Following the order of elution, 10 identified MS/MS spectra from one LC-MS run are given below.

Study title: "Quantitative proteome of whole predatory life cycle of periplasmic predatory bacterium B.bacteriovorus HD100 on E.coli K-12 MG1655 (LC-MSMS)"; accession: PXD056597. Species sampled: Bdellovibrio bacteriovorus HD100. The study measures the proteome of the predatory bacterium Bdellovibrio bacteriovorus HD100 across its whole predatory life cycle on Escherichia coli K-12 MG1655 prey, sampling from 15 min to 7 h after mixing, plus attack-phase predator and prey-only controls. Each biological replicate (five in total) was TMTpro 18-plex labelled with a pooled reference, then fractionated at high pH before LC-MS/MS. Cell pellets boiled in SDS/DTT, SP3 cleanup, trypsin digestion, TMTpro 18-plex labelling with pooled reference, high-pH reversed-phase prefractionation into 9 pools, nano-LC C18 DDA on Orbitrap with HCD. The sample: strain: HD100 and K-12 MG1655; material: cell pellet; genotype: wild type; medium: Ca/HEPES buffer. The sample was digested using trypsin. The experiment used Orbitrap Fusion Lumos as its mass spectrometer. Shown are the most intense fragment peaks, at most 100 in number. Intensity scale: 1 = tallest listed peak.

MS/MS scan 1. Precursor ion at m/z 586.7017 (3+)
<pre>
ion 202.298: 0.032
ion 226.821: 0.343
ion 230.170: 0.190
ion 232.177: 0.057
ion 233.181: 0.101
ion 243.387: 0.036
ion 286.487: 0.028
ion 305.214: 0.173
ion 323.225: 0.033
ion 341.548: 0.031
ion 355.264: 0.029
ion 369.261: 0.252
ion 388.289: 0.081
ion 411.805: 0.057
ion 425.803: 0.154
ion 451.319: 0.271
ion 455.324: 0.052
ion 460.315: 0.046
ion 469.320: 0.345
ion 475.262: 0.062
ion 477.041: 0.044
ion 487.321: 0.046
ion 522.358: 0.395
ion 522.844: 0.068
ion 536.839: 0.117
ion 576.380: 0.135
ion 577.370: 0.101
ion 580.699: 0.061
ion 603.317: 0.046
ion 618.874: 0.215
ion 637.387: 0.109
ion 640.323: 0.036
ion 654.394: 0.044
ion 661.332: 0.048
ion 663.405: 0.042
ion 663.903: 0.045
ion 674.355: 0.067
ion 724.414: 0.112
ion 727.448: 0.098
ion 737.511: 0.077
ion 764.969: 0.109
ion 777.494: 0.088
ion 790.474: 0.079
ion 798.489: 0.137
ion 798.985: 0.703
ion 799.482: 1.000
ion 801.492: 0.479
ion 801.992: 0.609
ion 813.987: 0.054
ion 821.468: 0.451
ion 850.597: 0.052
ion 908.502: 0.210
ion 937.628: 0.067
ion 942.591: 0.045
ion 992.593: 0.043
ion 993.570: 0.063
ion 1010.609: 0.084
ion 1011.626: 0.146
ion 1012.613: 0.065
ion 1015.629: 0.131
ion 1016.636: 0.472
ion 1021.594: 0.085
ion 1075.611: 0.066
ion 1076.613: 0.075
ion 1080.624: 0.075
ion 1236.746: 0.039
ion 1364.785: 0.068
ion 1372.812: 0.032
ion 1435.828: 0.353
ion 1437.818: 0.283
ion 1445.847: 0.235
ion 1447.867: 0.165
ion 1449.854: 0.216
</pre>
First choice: (tmtpro)-K(tmtpro)LSPSDAK(tmtpro), secure, 99%
Theoretical neutral mass: 1757.0869 Da; From protein: Putative phosphoenolpyruvate carboxylase (Bd1052, Q6MP17); Taxon: Bdellovibrio bacteriovorus; Precursor neutral mass: 1757.083 Da
Identified fragments: 451.319 = y1 | 522.358 = y2 | 637.387 = y3 | 724.414 = y4 | 821.468 = y5 | 908.502 = y6 | 1021.594 = y7 | 737.511 = b1 | 369.261 = b1++ | 850.597 = b2 | 425.803 = b2++ | 937.628 = b3 | 469.320 = b3++ | 1236.746 = b6 | 618.874 = b6++ | 654.394 = b7++ | 460.315 = b3-H2O++ | 580.699 = prec-H2O+++ | 305.214 = tag ion

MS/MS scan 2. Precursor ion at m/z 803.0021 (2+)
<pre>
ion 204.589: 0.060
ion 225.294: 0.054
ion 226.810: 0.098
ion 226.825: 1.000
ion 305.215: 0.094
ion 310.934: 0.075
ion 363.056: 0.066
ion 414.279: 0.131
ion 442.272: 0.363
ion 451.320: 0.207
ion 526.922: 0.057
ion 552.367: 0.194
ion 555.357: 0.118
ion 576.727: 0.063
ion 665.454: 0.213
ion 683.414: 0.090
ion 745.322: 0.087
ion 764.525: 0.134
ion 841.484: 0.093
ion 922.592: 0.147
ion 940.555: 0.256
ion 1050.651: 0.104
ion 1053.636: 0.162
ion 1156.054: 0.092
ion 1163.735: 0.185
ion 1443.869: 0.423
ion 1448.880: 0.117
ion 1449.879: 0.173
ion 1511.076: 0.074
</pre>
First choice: (tmtpro)-HLGASAVITK(tmtpro), secure, 99%
Theoretical neutral mass: 1603.9907 Da; From protein: Aconitate hydratase A (leuC, Q6MJJ3); Taxon: Bdellovibrio bacteriovorus; Precursor neutral mass: 1603.990 Da
Identified fragments: 451.320 = y1 | 552.367 = y2 | 665.454 = y3 | 764.525 = y4 | 922.592 = y6 | 1050.651 = y8 | 1163.735 = y9 | 442.272 = b1 | 555.357 = b2 | 683.414 = b4 | 841.484 = b6 | 940.555 = b7 | 1053.636 = b8 | 414.279 = a1 | 305.215 = tag ion

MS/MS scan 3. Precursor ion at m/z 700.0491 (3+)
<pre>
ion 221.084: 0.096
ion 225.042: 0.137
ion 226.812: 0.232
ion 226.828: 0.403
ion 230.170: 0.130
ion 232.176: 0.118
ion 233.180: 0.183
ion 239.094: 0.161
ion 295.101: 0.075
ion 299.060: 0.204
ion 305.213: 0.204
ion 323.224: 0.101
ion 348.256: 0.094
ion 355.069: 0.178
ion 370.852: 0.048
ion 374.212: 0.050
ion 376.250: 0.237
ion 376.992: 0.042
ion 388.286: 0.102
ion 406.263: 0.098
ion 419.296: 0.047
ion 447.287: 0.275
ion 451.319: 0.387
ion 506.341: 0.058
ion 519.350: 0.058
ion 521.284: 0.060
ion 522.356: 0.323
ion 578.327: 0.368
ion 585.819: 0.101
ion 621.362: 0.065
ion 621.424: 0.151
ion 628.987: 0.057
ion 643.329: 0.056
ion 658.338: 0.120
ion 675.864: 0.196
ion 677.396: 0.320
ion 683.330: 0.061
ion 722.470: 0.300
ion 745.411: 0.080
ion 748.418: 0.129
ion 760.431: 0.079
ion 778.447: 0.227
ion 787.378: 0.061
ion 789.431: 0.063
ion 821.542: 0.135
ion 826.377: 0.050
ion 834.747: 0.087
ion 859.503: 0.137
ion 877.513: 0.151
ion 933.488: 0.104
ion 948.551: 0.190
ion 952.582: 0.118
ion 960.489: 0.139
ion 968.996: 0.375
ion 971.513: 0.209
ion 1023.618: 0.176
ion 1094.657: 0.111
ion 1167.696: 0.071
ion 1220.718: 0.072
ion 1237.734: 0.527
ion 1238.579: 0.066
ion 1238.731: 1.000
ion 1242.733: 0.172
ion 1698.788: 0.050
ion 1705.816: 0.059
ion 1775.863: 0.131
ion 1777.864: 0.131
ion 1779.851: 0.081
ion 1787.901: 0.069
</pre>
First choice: (tmtpro)-TLNDMK(tmtpro)EHFAQR, probable, 90%
Theoretical neutral mass: 2097.1286 Da; From protein: Putative methyltransferases (Bd3107, Q6MIP4); Taxon: Bdellovibrio bacteriovorus; Precursor neutral mass: 2097.125 Da
Identified fragments: 374.212 = y3 | 521.284 = y4 | 658.338 = y5 | 787.378 = y6 | 675.864 = y8++ | 406.263 = b1 | 519.350 = b2 | 748.418 = b4 | 789.431 = b8++ | 305.213 = tag ion
Likely interfering peptide: (tmtpro)-AAMVTVAK(tmtpro)/2 at m/z 699.93, with 447.287 = b2 | 451.319 = y1 | 522.356 = y2 | 578.327 = b3 | 621.424 = y3 | 677.396 = b4 | 722.470 = y4 | 778.447 = b5 | 821.542 = y5 | 877.513 = b6 | 948.551 = b7 | 952.582 = y6 | 1023.618 = y7

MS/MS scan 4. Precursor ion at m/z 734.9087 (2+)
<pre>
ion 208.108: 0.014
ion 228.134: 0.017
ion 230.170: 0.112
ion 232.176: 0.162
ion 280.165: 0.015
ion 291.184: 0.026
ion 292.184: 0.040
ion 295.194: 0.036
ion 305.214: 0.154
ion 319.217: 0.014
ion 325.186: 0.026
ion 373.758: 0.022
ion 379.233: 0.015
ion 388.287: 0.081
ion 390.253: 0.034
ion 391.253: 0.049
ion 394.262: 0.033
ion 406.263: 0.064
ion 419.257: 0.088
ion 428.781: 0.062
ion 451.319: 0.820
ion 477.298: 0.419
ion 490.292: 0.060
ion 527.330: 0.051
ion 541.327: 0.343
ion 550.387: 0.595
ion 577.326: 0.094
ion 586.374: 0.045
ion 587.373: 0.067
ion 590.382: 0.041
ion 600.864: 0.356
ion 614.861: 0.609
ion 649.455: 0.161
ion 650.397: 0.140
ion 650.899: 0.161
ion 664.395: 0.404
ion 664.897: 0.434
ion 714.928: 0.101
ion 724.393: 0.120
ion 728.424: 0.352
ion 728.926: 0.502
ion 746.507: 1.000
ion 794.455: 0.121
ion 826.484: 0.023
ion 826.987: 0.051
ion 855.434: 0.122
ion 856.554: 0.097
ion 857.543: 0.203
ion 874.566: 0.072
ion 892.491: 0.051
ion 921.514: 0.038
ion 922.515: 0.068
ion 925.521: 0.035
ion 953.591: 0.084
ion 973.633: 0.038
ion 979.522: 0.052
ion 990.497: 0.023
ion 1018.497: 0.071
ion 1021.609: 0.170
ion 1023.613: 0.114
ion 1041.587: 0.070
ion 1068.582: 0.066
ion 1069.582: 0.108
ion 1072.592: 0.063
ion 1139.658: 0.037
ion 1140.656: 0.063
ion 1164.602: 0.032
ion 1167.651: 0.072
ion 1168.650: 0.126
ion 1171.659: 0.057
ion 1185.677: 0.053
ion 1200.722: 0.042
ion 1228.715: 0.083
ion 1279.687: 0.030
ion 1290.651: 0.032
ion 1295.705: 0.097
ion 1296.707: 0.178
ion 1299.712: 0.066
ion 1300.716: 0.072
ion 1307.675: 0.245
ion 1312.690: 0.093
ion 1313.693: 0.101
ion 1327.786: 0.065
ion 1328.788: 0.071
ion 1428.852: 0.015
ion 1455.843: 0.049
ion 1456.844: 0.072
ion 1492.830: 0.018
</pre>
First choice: (tmtpro)-NASFMYK(tmtpro), probable, 90%
Theoretical neutral mass: 1467.8041 Da; From protein: Large ribosomal subunit assembly factor BipA (typA, Q6MRF0); Taxon: Bdellovibrio bacteriovorus; Precursor neutral mass: 1467.803 Da
Identified fragments: 451.319 = y1 | 892.491 = y4 | 979.522 = y5 | 419.257 = b1 | 490.292 = b2 | 577.326 = b3 | 724.393 = b4 | 855.434 = b5 | 1018.497 = b6 | 990.497 = a6 | 305.214 = tag ion
Likely interfering peptide: (tmtpro)-TK(tmtpro)DQFVQPVVK(tmtpro)/3 at m/z 734.45, with 550.387 = y2 | 649.455 = y3 | 746.507 = y4 | 874.566 = y5 | 953.591 = b3 | 973.633 = y6 | 1228.715 = b5 | 1327.786 = b6 | 1455.843 = b7

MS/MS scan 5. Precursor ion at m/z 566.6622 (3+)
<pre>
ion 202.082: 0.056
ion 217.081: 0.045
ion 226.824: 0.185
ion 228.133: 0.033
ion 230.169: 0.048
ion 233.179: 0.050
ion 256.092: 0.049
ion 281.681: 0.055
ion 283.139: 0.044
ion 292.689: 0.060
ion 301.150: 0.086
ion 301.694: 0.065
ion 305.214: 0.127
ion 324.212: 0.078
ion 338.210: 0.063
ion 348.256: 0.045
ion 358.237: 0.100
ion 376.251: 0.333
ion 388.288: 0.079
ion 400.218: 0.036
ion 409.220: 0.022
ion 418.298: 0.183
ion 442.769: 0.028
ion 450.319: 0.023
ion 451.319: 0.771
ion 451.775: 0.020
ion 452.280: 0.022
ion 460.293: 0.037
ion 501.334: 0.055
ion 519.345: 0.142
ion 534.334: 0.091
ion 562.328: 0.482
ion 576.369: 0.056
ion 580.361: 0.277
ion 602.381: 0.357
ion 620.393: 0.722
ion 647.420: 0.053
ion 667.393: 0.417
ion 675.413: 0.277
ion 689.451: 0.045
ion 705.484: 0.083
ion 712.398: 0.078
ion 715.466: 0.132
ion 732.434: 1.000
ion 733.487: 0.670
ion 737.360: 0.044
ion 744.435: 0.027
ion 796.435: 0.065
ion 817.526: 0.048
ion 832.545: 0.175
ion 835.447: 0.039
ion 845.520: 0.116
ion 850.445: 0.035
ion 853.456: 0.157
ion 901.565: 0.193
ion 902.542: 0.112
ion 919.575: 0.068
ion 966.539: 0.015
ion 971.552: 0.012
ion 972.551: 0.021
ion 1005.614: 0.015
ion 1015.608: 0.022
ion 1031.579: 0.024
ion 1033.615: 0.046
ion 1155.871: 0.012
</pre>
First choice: (tmtpro)-AWLGLGESEK(tmtpro), secure, 99%
Theoretical neutral mass: 1696.9645 Da; From protein: Uncharacterized protein (Bd0075, Q6MRK3); Taxon: Bdellovibrio bacteriovorus; Precursor neutral mass: 1696.965 Da
Identified fragments: 451.319 = y1 | 580.361 = y2 | 667.393 = y3 | 796.435 = y4 | 853.456 = y5 | 966.539 = y6 | 376.251 = b1 | 562.328 = b2 | 675.413 = b3 | 732.434 = b4 | 845.520 = b5 | 902.542 = b6 | 1031.579 = b7 | 281.681 = y2-H2O++ | 835.447 = y5-H2O | 348.256 = a1 | 534.334 = a2 | 647.420 = a3 | 817.526 = a5 | 217.081 = internal ES | 228.133 = internal GLG | 305.214 = tag ion

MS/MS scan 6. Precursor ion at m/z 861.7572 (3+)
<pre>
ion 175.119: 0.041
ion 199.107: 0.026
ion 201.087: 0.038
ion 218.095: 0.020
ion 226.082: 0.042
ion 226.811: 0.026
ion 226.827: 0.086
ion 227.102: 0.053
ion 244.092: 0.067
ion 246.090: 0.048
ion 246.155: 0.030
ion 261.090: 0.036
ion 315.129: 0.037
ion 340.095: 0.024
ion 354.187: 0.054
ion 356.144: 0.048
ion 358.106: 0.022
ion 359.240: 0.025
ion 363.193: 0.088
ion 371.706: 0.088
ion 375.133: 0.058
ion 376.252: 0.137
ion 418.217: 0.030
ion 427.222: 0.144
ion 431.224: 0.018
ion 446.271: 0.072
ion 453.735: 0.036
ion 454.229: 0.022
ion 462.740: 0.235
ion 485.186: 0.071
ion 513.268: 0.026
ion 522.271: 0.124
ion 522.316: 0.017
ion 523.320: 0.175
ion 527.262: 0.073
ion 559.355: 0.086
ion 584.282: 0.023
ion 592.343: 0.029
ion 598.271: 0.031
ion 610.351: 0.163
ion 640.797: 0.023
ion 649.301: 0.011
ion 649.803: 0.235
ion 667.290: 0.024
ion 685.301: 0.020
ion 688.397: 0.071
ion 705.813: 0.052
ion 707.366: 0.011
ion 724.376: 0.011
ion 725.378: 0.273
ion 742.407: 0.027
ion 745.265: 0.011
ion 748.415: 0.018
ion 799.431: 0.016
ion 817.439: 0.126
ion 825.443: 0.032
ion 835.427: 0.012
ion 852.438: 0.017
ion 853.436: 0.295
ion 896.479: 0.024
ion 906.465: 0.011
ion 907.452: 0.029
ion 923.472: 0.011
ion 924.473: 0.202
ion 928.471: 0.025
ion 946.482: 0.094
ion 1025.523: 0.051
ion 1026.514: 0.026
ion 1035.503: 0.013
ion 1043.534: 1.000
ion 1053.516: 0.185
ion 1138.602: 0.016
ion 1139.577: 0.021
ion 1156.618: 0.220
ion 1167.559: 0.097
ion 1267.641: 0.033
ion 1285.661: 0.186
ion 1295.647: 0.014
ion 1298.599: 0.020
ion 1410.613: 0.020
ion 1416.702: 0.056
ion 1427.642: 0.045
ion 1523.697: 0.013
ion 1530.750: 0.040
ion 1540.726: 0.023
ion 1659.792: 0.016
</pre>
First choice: (tmtpro)-AFSDQAENMELPEEEISLAR, secure, 99%
Theoretical neutral mass: 2582.2495 Da; From protein: Conserved two-component system, regulatory protein (Bd3366, Q6MI14); Taxon: Bdellovibrio bacteriovorus; Precursor neutral mass: 2582.250 Da
Identified fragments: 175.119 = y1 | 246.155 = y2 | 359.240 = y3 | 446.271 = y4 | 559.355 = y5 | 688.397 = y6 | 817.439 = y7 | 946.482 = y8 | 1043.534 = y9 | 522.271 = y9++ | 1156.618 = y10 | 1285.661 = y11 | 1416.702 = y12 | 1530.750 = y13 | 1659.792 = y14 | 376.252 = b1 | 523.320 = b2 | 610.351 = b3 | 725.378 = b4 | 853.436 = b5 | 924.473 = b6 | 1053.516 = b7 | 1167.559 = b8 | 1298.599 = b9 | 1427.642 = b10 | 1540.726 = b11 | 799.431 = y7-H2O | 928.471 = y8-H2O | 1025.523 = y9-H2O | 1026.514 = y9-NH3 | 513.268 = y9-H2O++ | 1138.602 = y10-H2O | 1267.641 = y11-H2O | 592.343 = b3-H2O | 707.366 = b4-H2O | 835.427 = b5-H2O | 906.465 = b6-H2O | 907.452 = b6-NH3 | 1035.503 = b7-H2O | 1410.613 = b10-NH3 | 1523.697 = b11-NH3 | 825.443 = a5 | 896.479 = a6 | 199.107 = internal PE-CO | 201.087 = internal AE | 218.095 = internal NM-CO | 227.102 = internal PE | 244.092 = internal DQ | 246.090 = internal NM | 261.090 = internal ME | 315.129 = internal DQA | 356.144 = internal PEE | 375.133 = internal ENM | 485.186 = internal PEEE | 598.271 = internal PEEEI | 685.301 = internal PEEEIS

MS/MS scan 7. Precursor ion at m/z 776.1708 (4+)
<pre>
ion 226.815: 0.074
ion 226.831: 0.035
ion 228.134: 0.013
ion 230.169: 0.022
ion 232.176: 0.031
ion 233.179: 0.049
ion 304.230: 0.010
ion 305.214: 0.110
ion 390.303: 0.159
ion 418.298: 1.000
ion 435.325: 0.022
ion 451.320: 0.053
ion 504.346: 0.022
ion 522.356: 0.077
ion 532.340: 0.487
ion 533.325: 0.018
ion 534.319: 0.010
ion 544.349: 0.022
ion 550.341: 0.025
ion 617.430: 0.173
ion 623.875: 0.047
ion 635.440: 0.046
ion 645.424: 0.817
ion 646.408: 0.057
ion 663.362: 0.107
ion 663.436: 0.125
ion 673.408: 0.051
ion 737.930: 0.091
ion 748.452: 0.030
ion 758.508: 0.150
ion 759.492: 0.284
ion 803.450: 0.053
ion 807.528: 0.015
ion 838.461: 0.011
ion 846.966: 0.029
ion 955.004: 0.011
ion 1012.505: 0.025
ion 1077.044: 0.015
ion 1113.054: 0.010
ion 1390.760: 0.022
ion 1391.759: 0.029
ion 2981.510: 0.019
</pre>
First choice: (tmtpro)-SK(tmtpro)GFAFVEMSTDDEAATAIAK(tmtpro), probable, 90%
Theoretical neutral mass: 3100.6572 Da; From protein: Putative RNA-binding protein (rbpA, Q6MN64); Taxon: Bdellovibrio bacteriovorus; Precursor neutral mass: 3100.654 Da
Identified fragments: 451.320 = y1 | 522.356 = y2 | 635.440 = y3 | 807.528 = y5 | 550.341 = b5++ | 623.875 = b6++ | 673.408 = b7++ | 737.930 = b8++ | 803.450 = b9++ | 846.966 = b10++ | 955.004 = b12++ | 1077.044 = b14++ | 504.346 = y2-H2O | 617.430 = y3-H2O | 838.461 = b10-NH3++ | 305.214 = tag ion

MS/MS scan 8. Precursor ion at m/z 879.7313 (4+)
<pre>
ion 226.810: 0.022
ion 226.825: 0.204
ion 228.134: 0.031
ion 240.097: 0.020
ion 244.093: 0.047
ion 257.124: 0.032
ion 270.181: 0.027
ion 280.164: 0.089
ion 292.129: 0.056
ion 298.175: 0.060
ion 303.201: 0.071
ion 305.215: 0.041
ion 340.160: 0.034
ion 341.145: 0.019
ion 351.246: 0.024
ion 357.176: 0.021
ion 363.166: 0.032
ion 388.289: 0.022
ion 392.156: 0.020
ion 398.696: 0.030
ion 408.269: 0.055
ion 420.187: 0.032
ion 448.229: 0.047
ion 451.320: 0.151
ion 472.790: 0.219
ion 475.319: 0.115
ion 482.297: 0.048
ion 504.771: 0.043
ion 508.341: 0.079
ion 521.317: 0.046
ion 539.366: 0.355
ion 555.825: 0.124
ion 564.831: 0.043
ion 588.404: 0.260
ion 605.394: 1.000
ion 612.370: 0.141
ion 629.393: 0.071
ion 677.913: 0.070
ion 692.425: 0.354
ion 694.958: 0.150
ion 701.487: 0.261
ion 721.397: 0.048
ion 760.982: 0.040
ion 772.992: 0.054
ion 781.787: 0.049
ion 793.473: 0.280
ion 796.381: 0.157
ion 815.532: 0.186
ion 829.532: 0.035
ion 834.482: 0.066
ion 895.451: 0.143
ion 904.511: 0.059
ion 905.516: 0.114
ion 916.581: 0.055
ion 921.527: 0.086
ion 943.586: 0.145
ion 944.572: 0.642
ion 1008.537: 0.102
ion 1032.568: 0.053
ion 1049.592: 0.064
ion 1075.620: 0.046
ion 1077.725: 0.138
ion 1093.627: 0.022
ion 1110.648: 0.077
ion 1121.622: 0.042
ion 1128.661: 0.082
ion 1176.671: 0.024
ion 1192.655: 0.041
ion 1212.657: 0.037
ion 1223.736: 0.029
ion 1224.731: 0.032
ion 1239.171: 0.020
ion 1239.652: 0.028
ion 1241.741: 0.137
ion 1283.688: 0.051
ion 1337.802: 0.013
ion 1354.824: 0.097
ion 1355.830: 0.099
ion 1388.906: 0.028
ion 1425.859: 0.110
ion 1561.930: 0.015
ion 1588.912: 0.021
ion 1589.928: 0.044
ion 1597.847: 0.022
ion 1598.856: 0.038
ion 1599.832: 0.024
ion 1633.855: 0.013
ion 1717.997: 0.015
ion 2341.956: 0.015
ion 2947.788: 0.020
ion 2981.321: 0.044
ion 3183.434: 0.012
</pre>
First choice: (tmtpro)-SGTMDVILAGGTENMSQMPTLPPK(tmtpro)K(tmtpro), probable, 90%
Theoretical neutral mass: 3514.9019 Da; From protein: Acetyl-CoA acyltransferase (Bd1835, Q6MM13); Taxon: Bdellovibrio bacteriovorus; Precursor neutral mass: 3514.896 Da
Identified fragments: 451.320 = y1 | 1077.725 = y4 | 539.366 = y4++ | 1388.906 = y7 | 694.958 = y7++ | 796.381 = b5 | 895.451 = b6 | 1008.537 = b7 | 1121.622 = b8 | 1192.655 = b9 | 1093.627 = a8 | 305.215 = tag ion
Likely interfering peptide: (tmtpro)-GIILNEPSLIAYQQTSPGK(tmtpro)/3 at m/z 879.84, with 475.319 = b2 | 508.341 = y2 | 588.404 = b3 | 605.394 = y3 | 692.425 = y4 | 701.487 = b4 | 793.473 = y5 | 815.532 = b5 | 921.527 = y6 | 944.572 = b6 | 1049.592 = y7 | 1128.661 = b8 | 1212.657 = y8 | 1241.741 = b9 | 1283.688 = y9 | 1354.824 = b10 | 1425.859 = b11

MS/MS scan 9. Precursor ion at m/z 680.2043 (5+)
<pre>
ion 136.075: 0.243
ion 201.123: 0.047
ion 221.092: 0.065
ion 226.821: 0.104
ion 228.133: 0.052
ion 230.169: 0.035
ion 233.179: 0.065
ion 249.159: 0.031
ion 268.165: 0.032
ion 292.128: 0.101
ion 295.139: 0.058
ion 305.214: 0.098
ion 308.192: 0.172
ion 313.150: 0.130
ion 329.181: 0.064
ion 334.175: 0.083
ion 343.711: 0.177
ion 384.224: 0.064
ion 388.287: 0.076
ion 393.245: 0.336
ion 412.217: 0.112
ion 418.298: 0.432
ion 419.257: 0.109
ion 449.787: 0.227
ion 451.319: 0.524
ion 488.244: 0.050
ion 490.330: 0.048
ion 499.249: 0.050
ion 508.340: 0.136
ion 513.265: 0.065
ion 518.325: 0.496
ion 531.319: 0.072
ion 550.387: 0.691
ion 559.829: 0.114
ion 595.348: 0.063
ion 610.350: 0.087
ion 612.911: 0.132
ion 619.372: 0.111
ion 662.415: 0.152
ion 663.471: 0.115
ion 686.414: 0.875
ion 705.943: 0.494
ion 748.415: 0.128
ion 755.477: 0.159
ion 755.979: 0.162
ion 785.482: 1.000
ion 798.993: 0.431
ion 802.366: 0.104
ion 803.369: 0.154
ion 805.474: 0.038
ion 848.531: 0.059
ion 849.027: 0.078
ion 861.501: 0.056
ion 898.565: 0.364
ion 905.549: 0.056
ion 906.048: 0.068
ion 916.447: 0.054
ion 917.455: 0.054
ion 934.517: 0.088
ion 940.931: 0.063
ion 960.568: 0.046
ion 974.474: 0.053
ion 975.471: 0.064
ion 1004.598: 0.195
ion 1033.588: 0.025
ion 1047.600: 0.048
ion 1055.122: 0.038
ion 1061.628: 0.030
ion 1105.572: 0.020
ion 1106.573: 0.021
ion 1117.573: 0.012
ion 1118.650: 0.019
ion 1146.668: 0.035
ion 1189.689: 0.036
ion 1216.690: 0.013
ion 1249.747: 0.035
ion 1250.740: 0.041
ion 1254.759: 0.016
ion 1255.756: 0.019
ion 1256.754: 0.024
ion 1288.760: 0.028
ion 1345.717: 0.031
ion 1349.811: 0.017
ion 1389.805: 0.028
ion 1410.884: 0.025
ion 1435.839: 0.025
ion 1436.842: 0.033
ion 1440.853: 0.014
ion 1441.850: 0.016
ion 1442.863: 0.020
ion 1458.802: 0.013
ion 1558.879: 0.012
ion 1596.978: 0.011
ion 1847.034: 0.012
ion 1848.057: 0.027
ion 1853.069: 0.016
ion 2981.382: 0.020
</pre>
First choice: (tmtpro)-NVPAVIYGAVTPTNVSVGEK(tmtpro)EIVK(tmtpro), secure, 99%
Theoretical neutral mass: 3395.9850 Da; From protein: Large ribosomal subunit protein bL25 (rplY, Q6MJR4); Taxon: Bdellovibrio bacteriovorus; Precursor neutral mass: 3395.985 Da
Identified fragments: 451.319 = y1 | 550.387 = y2 | 663.471 = y3 | 612.911 = y5++ | 1410.884 = y7 | 705.943 = y7++ | 755.477 = y8++ | 1596.978 = y9 | 798.993 = y9++ | 848.531 = y10++ | 905.549 = y11++ | 1004.598 = y13++ | 1055.122 = y14++ | 960.568 = y22+++ | 419.257 = b1 | 518.325 = b2 | 686.414 = b4 | 785.482 = b5 | 898.565 = b6 | 1061.628 = b7 | 1118.650 = b8 | 1189.689 = b9 | 1288.760 = b10 | 1389.805 = b11 | 490.330 = a2 | 201.123 = internal VT | 221.092 = internal YG | 228.133 = internal GAV | 268.165 = internal VPA | 292.128 = internal YGA | 295.139 = internal PTN-H2O | 313.150 = internal PTN | 329.181 = internal GAVT | 334.175 = internal IYG | 412.217 = internal PTNV | 499.249 = internal PTNVS | 619.372 = internal GEK(tmtpro) | 748.415 = internal GEK(tmtpro)E | 136.075 = Imm-Y | 305.214 = tag ion | 755.979 = y8++ 13C | 849.027 = y10++ 13C | 906.048 = y11++ 13C

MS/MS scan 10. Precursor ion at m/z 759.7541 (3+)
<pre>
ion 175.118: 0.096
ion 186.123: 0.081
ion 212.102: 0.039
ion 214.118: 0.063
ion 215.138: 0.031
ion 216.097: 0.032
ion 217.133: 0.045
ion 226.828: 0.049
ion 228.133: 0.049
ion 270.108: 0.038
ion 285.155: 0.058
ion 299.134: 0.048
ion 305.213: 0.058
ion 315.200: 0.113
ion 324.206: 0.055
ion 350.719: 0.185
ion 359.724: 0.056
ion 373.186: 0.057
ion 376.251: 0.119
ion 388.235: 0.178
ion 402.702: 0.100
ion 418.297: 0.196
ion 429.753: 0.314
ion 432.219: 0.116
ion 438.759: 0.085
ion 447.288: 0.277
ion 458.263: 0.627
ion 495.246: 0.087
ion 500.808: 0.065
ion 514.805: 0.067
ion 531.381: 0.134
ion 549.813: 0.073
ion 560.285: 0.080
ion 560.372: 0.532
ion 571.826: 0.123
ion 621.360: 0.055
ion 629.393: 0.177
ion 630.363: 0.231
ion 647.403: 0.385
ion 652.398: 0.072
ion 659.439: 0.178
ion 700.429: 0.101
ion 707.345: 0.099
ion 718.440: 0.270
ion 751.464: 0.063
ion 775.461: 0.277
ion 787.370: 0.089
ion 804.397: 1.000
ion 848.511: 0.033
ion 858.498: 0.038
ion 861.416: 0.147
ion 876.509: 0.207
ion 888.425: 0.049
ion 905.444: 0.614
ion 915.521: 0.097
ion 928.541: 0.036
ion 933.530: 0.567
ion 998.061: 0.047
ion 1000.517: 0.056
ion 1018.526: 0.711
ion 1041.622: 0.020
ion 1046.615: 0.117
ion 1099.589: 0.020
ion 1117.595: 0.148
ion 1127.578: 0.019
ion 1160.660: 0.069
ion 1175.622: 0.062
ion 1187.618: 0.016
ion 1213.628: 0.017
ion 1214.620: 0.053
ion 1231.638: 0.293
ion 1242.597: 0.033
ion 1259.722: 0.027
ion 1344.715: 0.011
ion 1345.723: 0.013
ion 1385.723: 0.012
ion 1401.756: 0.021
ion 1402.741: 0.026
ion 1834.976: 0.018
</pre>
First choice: (tmtpro)-AAISAGTGINVLTPFQGAER, secure, 99%
Theoretical neutral mass: 2276.2449 Da; From protein: DUF3570 domain-containing protein (Bd0652, Q6MQ34); Taxon: Bdellovibrio bacteriovorus; Precursor neutral mass: 2276.240 Da
Identified fragments: 175.118 = y1 | 432.219 = y4 | 707.345 = y6 | 804.397 = y7 | 402.702 = y7++ | 905.444 = y8 | 1018.526 = y9 | 1117.595 = y10 | 1231.638 = y11 | 1344.715 = y12 | 1401.756 = y13 | 376.251 = b1 | 447.288 = b2 | 560.372 = b3 | 647.403 = b4 | 718.440 = b5 | 775.461 = b6 | 876.509 = b7 | 933.530 = b8 | 1046.615 = b9 | 1160.660 = b10 | 1259.722 = b11 | 787.370 = y7-NH3 | 888.425 = y8-NH3 | 1000.517 = y9-H2O | 1099.589 = y10-H2O | 1213.628 = y11-H2O | 1214.620 = y11-NH3 | 629.393 = b4-H2O | 700.429 = b5-H2O | 858.498 = b7-H2O | 915.521 = b8-H2O | 848.511 = a7 | 186.123 = internal NV-CO | 214.118 = internal NV | 215.138 = internal LT | 216.097 = internal SAG | 228.133 = internal IN | 285.155 = internal GIN | 373.186 = internal PFQ | 305.213 = tag ion | 1345.723 = y12 13C